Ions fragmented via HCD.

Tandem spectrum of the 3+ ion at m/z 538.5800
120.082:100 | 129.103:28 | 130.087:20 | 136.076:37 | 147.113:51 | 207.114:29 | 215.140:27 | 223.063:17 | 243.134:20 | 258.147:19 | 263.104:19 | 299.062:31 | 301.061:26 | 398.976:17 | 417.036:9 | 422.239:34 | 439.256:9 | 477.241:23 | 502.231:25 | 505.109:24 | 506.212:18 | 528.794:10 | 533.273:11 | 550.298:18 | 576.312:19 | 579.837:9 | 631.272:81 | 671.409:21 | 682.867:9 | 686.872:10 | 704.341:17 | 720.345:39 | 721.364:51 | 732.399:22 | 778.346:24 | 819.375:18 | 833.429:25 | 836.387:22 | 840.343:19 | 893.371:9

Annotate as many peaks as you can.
{"y1 +K": 147.113, "y3 +FQ": 422.239, "y4 +Q": 550.298, "y6 +GN": 721.364, "y7 +D": 836.387, "b4": 502.231, "b5 +E": 631.272, "b6 +F": 778.346, "b7 +D": 893.371, "y1-H2O": 129.103, "y1-NH3": 130.087, "y2-NH3": 258.147, "y4-NH3": 533.273, "y6-NH3": 704.341, "y7-NH3": 819.375, "FD internal": 263.104, "imm. F": 120.082}

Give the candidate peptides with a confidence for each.
1. FPQEEFDGNQFQK: 99%